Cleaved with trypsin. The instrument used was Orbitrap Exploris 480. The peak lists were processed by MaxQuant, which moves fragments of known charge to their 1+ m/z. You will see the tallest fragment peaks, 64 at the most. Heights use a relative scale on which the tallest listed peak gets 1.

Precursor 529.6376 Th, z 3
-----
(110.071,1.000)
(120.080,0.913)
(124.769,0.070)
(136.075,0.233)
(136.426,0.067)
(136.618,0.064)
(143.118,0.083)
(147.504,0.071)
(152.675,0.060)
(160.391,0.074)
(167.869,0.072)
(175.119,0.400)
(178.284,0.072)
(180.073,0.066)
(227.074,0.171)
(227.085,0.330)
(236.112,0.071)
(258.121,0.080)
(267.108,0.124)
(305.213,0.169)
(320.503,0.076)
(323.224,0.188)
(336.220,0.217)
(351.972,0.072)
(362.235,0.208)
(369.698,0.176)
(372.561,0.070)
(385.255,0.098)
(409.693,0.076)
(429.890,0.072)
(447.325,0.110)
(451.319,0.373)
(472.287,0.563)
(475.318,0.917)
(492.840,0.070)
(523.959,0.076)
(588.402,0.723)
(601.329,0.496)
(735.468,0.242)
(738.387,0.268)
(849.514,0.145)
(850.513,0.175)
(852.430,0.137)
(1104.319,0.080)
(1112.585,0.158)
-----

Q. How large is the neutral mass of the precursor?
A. 1585.891 Da, calculated as (m/z − 1.00728) × 3.

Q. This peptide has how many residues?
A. Length: 11 residues.

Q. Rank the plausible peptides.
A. [TMTpro]-GILFNHESPLR
Probability: 0.99

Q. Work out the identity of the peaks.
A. 110.071 -> H immonium, 120.080 -> F immonium, 175.119 -> y1, 267.108 -> internal HE, 305.213 -> cleaved tag, 362.235 -> b1, 369.698 -> y6++, 385.255 -> y3, 447.325 -> a2, 472.287 -> y4, 475.318 -> b2, 523.959 -> parent-NH3+++, 588.402 -> b3, 601.329 -> y5, 735.468 -> b4, 738.387 -> y6, 849.514 -> b5, 852.430 -> y7, 1112.585 -> y9

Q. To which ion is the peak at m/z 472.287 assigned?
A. Ion y4 is the peak at m/z 472.287: the last 4 residues (SPLR), charge 1+.

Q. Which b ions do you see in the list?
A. b1, b2, b3, b4 and b5.

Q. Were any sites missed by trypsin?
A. No site was missed.

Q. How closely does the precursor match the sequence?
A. From the calculated m/z, 529.6373, an error of +0.5 ppm follows.